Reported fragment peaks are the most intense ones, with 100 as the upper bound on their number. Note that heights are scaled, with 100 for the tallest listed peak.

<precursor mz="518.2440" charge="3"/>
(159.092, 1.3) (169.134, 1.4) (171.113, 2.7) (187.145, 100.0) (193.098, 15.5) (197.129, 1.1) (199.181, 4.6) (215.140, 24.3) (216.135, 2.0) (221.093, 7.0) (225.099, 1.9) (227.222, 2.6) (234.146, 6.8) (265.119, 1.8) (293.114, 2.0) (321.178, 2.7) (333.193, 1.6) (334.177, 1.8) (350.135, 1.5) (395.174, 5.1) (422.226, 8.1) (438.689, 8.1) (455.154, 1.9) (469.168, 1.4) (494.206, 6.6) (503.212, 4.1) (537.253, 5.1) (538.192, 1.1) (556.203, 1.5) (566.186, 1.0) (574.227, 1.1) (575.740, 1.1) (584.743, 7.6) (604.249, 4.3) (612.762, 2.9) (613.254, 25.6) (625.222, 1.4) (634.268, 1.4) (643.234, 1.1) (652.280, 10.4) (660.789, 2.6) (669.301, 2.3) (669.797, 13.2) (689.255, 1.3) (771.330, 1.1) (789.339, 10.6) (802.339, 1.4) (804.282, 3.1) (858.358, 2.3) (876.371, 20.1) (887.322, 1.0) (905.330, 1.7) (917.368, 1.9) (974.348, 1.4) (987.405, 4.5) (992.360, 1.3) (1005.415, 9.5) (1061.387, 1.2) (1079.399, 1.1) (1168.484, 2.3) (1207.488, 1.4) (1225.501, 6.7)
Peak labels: y2 +SK = 234.146, y3 +S = 321.178, y4 +T = 422.226, y5 +D = 537.253, y6 +D = 652.280, y7 +H = 789.339, y7²⁺ = 395.174, y8 +S = 876.371, y8²⁺ = 438.689, y9 +Q[Deamidated] = 1005.415, y9²⁺ = 503.212, y10 +Y = 1168.484, y10²⁺ = 584.743, y11 +G = 1225.501, y11²⁺ = 613.254, y12²⁺ +I = 669.797, b2 +TL = 215.140, y2-H2O = 216.135, y6-H2O = 634.268, y7-H2O = 771.330, y8-H2O = 858.358, y9-H2O = 987.405, y9-H2O²⁺ = 494.206, y10-H2O²⁺ = 575.740, y11-H2O = 1207.488, y11-H2O²⁺ = 604.249, y12-H2O²⁺ = 660.789, b2-H2O = 197.129, a2 = 187.145, int(IG) = 171.113, int(GY-CO) = 193.098, int(GY) = 221.093, int(SH) = 225.099, int(YQ[Deamidated]-CO) = 265.119, int(YQ[Deamidated]) = 293.114, int(IGY) = 334.177, int(GYQ[Deamidated]) = 350.135, int(SHDD) = 455.154, int(Q[Deamidated]SHD) = 469.168
Best candidate: TLIGYQ[Deamidated]SHDDTSSK
Probability correct: 99%
Mods: deamidation on Q6; Elemental formula: C65H101N17O27; Monoisotopic mass: 1551.7053 Da; Share of listed intensity explained: 90%; Cleavages seen: 11 of 13; Protein match: Eukaryotic translation initiation factor 4E family member 1c isoform X1 (eif4e1c, A0AC58H109); Residues: 240-253; Taxon: Danio rerio; Neutral mass: 1551.710 Da

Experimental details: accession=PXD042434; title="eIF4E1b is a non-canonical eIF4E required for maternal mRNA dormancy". This one is from Danio rerio. The sample was digested using trypsin. For these spectra the fragmentation method was HCD.